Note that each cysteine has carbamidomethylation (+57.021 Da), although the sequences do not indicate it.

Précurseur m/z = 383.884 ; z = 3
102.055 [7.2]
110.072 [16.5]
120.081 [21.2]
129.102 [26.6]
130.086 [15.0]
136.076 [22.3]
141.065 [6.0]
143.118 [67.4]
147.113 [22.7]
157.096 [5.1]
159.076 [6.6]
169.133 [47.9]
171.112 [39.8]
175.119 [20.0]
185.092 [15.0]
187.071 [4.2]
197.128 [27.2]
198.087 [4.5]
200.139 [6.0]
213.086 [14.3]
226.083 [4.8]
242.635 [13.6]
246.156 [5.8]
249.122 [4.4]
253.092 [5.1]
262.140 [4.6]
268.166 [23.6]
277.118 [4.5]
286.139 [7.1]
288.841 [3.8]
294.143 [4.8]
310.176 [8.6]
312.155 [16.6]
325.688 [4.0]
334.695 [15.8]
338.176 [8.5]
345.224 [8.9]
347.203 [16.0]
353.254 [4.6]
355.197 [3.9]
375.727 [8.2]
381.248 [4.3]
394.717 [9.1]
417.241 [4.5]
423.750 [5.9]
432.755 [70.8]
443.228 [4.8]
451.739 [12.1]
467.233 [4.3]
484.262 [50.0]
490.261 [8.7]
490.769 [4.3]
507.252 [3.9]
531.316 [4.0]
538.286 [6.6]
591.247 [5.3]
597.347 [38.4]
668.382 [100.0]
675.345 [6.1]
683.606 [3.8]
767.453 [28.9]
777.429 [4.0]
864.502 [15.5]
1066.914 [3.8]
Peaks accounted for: [(110.07, "Imm-H"), (143.12, "a2"), (159.08, "internal AD-CO"), (169.13, "internal PV-CO"), (171.11, "b2"), (175.12, "y1"), (185.09, "internal DP-CO"), (187.07, "internal AD"), (197.13, "internal PV"), (213.09, "internal DP"), (242.64, "y4 2+"), (246.16, "y2"), (268.17, "internal PVA"), (286.14, "b3"), (288.84, "y8 3+"), (312.16, "internal DPV"), (325.69, "y6-H2O 2+"), (334.70, "y6 2+"), (347.20, "y3"), (381.25, "internal PVAI"), (423.75, "y8-H2O 2+"), (432.76, "y8 2+"), (467.23, "y4-NH3"), (484.26, "y4"), (597.35, "y5"), (668.38, "y6"), (767.45, "y7"), (864.50, "y8")]
Candidates, best first:
* VADPVAIHTAR (99%)
Molecular formula: C50H84N16O15; Theoretical neutral mass: 1148.6302 Da; Cleavages seen: 9 of 10; Source protein: Peptidase M1 leukotriene A4 hydrolase/aminopeptidase C-terminal domain-containing protein (AXG93_3102s1340, A0A176W8A8); Location: 808-818

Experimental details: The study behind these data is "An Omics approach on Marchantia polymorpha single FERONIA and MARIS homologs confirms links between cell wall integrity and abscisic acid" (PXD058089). The biological material was derived from Marchantia polymorpha. The sample: run type: fraction series; material: thallus with rhizoids; pooled conditions: Tak-1, Tak-2, Mpfer-1, Mpmri-1; extract: strong cation exchange fractionation; fraction: SCX fraction 8. Enzymatic digestion was performed using trypsin. The mass spectrometer used was Q Exactive Plus, with HCD as the fragmentation method.